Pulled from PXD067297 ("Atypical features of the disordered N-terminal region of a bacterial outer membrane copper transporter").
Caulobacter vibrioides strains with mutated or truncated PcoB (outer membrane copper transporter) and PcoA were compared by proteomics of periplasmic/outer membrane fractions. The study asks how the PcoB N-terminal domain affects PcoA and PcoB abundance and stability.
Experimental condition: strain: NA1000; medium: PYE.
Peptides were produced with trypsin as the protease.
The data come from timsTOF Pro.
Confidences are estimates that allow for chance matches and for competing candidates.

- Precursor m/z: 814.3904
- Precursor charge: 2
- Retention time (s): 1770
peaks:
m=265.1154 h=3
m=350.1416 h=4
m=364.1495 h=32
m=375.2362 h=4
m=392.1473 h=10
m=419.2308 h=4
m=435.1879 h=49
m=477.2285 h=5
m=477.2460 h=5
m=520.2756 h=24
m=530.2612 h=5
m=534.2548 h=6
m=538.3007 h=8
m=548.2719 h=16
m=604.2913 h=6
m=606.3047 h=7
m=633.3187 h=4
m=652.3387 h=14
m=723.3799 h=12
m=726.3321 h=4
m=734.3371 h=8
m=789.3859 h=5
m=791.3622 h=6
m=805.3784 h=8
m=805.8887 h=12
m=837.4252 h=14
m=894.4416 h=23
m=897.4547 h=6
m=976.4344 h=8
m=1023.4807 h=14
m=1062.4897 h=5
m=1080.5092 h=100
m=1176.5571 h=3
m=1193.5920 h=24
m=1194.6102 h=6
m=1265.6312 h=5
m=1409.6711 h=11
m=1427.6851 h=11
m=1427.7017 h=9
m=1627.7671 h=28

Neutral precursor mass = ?
Take the m/z, subtract 1.00728, multiply what remains by 2, and you get 1626.766 Da.

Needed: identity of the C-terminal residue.
R, arginine.

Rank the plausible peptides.
AEYAIGEGNANYSIR (prob. 99%)

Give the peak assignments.
b3 at 364.1495, y3 at 375.2362, b4 at 435.1879, a5 at 520.2756, b5-H2O at 530.2612, y4 at 538.3007, b5 at 548.2719, y5 at 652.3387, y6 at 723.3799, b7 at 734.3371, b8 at 791.3622, precursor-H2O++ at 805.3784, precursor-NH3++ at 805.8887, y7 at 837.4252, y8 at 894.4416, b10 at 976.4344, y9 at 1023.4807, y10-H2O at 1062.4897, y10 at 1080.5092, y11-NH3 at 1176.5571, y11 at 1193.5920, y13-H2O at 1409.6711, y13 at 1427.6851, precursor at 1627.7671

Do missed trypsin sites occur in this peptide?
It has none.

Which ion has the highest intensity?
The peak at m/z 1080.5092 belongs to y10, i.e. the last 10 residues (GEGNANYSIR), charge 1+.

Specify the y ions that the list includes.
y3, y4, y5, y6, y7, y8, y9, y10, y11 and y13.

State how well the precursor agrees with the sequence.
+1.5 ppm, based on a calculated m/z of 814.3892.